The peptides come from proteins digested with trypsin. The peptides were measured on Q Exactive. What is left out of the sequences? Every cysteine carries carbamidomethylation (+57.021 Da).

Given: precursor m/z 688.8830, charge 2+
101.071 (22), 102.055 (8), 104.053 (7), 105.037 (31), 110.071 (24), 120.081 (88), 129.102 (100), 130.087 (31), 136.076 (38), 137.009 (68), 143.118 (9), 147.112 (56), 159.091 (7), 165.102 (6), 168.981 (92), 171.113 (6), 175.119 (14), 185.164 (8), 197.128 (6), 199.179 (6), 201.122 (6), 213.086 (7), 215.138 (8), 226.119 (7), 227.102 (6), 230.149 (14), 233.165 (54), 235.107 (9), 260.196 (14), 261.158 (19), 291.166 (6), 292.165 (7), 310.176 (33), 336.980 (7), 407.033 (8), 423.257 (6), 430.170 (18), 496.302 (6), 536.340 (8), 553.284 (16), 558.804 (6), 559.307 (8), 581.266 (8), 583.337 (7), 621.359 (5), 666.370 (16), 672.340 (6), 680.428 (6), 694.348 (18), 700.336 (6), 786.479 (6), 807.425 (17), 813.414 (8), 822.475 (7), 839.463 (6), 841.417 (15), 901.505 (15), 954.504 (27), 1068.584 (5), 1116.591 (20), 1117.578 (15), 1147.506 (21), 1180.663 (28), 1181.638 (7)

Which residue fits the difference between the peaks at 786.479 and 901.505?
A residue mass of 115.027, that of aspartate (D), matches the observed gap of 115.026.

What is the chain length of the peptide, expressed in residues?
Residues: 11.

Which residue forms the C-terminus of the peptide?
Residue: lysine (K).

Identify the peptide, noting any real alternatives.
LFSQDHLLIYK
Reliability: secure
Lower-ranked matches: n/a

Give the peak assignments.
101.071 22 imm. Q
102.055 8 unknown
104.053 7 unknown
105.037 31 unknown
110.071 24 imm. H
120.081 88 imm. F
129.102 100 y1-H2O
130.087 31 y1-NH3
136.076 38 imm. Y
137.009 68 unknown
143.118 9 unknown
147.112 56 y1
159.091 7 unknown
165.102 6 unknown
168.981 92 unknown
171.113 6 unknown
175.119 14 unknown
185.164 8 unknown
197.128 6 unknown
199.179 6 unknown
201.122 6 unknown
213.086 7 unknown
215.138 8 unknown
226.119 7 unknown
227.102 6 unknown
230.149 14 unknown
233.165 54 a2
235.107 9 unknown
260.196 14 unknown
261.158 19 b2
291.166 6 unknown
292.165 7 y2-H2O
310.176 33 y2
336.980 7 unknown
407.033 8 unknown
423.257 6 y3
430.170 18 unknown
496.302 6 unknown
536.340 8 y4
553.284 16 unknown
558.804 6 y9²⁺
559.307 8 y9²⁺ 13C
581.266 8 unknown
583.337 7 unknown
621.359 5 unknown
666.370 16 unknown
672.340 6 unknown
680.428 6 unknown
694.348 18 unknown
700.336 6 unknown
786.479 6 y6
807.425 17 unknown
813.414 8 a7
822.475 7 unknown
839.463 6 unknown
841.417 15 b7
901.505 15 y7
954.504 27 b8
1068.584 5 unknown
1116.591 20 y9
1117.578 15 unknown
1147.506 21 unknown
1180.663 28 unknown
1181.638 7 unknown

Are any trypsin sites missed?
Missed cleavages: none.

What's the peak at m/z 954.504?
Assignment for m/z 954.504: b8, i.e. the first 8 residues (LFSQDHLL), charge 1+.

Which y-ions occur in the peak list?
y1, y2, y3, y4, y6, y7 and y9.